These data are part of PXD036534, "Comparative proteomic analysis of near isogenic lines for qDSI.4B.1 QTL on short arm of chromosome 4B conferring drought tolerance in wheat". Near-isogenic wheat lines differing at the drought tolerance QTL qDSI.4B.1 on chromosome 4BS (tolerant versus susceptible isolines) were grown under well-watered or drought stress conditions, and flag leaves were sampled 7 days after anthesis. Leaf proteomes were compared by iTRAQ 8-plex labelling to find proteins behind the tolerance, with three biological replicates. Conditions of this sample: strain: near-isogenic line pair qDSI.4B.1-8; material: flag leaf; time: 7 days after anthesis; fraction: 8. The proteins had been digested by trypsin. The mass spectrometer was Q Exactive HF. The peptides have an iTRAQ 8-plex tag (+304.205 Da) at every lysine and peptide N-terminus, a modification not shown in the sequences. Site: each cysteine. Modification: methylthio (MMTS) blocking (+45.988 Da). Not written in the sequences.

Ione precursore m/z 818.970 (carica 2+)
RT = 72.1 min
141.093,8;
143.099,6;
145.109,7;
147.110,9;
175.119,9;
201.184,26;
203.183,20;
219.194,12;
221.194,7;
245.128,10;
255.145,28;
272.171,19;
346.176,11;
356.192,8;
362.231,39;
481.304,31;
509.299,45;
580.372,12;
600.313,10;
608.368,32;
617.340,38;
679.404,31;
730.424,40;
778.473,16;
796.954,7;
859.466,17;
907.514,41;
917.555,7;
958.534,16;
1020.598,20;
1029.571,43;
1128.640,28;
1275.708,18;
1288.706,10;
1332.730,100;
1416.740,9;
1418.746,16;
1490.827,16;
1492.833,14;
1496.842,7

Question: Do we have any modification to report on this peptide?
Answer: No, none.

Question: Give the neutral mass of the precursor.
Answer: Neutral mass = 2 × (m/z − 1.00728) = 1635.925 Da.

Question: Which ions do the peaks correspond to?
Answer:
y1 +R	175.119
y2 +P	272.171
y5 +PFT	617.340
y6 +I	730.424
y7 +E	859.466
y8 +V	958.534
y9 +A	1029.571
y10 +V	1128.640
y11 +F	1275.708
b1 +G	362.231
b2 +F	509.299
b3 +V	608.368
b4 +A	679.404
b5 +V	778.473
b6 +E	907.514
b7 +I	1020.598
y2-NH3	255.145
y3-NH3	356.192
y5-NH3	600.313
a2	481.304
a3	580.372
internal PF	245.128
internal PFT	346.176

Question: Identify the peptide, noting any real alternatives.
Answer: GFVAVEIPFTPR
Confidence in the match: high, 99%

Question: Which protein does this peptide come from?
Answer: Clp R domain-containing protein (LOC123102898, A0A3B6KF51), residues 160 to 171 (shared; other genes: 10).

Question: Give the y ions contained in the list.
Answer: y1, y2, y5, y6, y7, y8, y9, y10 and y11.

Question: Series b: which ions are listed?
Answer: b1, b2, b3, b4, b5, b6 and b7.

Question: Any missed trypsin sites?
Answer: Missed sites: 0.